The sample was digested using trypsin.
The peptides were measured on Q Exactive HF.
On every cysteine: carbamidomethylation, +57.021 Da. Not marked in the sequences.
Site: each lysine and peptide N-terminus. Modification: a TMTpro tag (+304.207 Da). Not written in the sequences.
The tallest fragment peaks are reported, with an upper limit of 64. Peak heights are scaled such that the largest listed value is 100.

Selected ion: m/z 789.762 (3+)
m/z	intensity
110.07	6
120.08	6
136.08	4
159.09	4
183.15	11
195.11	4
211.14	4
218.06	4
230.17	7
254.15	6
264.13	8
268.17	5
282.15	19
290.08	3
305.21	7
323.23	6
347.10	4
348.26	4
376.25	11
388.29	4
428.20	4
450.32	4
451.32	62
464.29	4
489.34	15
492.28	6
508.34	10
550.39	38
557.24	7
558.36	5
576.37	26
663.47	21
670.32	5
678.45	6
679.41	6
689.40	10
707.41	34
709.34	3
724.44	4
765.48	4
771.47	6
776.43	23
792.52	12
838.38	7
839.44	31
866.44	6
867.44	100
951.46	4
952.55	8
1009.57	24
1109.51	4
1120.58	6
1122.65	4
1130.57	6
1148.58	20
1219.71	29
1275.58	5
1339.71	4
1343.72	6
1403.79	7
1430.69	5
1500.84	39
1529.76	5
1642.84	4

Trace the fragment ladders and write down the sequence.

At charge 3+, a precursor m/z of 789.762 gives a neutral mass of 2366.264 Da.

Here is the y series, read from the C-terminus and starting from water plus a proton (19.018):
y1 451.32: +432.30 = K(+304.21)
y2 550.39: +99.07 = V
y3 663.47: +113.08 = L/I
y4 792.52: +129.05 = E
y5 952.55: +160.03 = C(+57.02)
y6 1009.57: +57.02 = G
y7 1122.65: +113.08 = L/I
y8 1219.71: +97.06 = P
y10 1403.79: +184.08 = a gap, perhaps P + S
y11 1500.84: +97.05 = P
End of the y ladder to MH+: 866.43 = a gap of unknown composition

Starting from a proton (1.007), the b series reads from the N-terminus:
b1 376.25: +375.24 = A with the terminal +304.21
b2 489.34: +113.09 = L/I
b3 576.37: +87.03 = S
b4 707.41: +131.04 = M
b5 867.44: +160.03 = C(+57.02)
b? 1148.58: +281.14 = a gap of unknown composition

From these steps alone: ALSMCP[184.08 Da]PLGCELVK. Each L may be isoleucine.

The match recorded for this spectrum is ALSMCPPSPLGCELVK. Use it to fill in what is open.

184.08: PS, 184.085 by calculation
Peptide mass: 2366.266 Da (calculated).

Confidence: 0.99
Assigned peaks: 451.32 is y1+, 550.39 is y2+, 663.47 is y3+, 792.52 is y4+, 952.55 is y5+, 1009.57 is y6+, 1122.65 is y7+, 1219.71 is y8+, 1403.79 is y10+, 1500.84 is y11+, 376.25 is b1+, 489.34 is b2+, 576.37 is b3+, 707.41 is b4+, 867.44 is b5+, 1148.58 is b8+, 558.36 is b3-H2O+, 689.40 is b4-H2O+, 1130.57 is b8-H2O+, 348.26 is a1+, 679.41 is a4+, 839.44 is a5+, 1120.58 is a8+, 183.15 is int. PL-CO, 195.11 is int. PP, 211.14 is int. PL, 218.06 is int. GC, 264.13 is int. PPS-H2O, 268.17 is int. PLG, 282.15 is int. PPS, 290.08 is int. CE, 347.10 is int. GCE, 428.20 is int. PLGC, 492.28 is int. PPSPL, 557.24 is int. PLGCE, 670.32 is int. PLGCEL, 305.21 is tag ion